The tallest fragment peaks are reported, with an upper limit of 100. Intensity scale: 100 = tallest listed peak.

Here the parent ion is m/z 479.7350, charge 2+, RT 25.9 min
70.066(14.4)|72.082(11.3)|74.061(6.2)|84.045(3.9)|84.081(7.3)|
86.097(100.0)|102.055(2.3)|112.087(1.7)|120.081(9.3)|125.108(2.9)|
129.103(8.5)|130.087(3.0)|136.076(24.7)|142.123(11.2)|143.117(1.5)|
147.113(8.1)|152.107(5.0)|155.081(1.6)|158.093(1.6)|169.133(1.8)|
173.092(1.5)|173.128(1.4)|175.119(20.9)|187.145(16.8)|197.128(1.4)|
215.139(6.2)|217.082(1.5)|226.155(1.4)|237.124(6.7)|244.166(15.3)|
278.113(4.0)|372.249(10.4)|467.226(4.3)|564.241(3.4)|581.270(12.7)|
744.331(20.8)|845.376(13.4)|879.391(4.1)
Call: LTYNYER 99%
Modifications: none
Formula: C43H63N11O14
Calculated mass: 957.4556 Da
Precursor error: -0.2 ppm
Cleavages seen: 5 of 6
Measured neutral mass: 957.455 Da
Fragment assignments:
86.10 → immonium L/I
136.08 → immonium Y
175.12 → y1
744.33 → y5
187.15 → a2
845.38 → y6
581.27 → y4
215.14 → b2
74.06 → immonium T
467.23 → y3
278.11 → int. YN
84.05 → immonium E-H2O
564.24 → y4-NH3
102.06 → immonium E
112.09 → immonium R-NH3
158.09 → y1-NH3
197.13 → b2-H2O

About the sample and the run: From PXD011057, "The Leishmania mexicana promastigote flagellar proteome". Species of origin: Leishmania mexicana MHOM/GT/2001/U1103. Peptides were generated by digestion with trypsin. Note that the instrument was Q Exactive.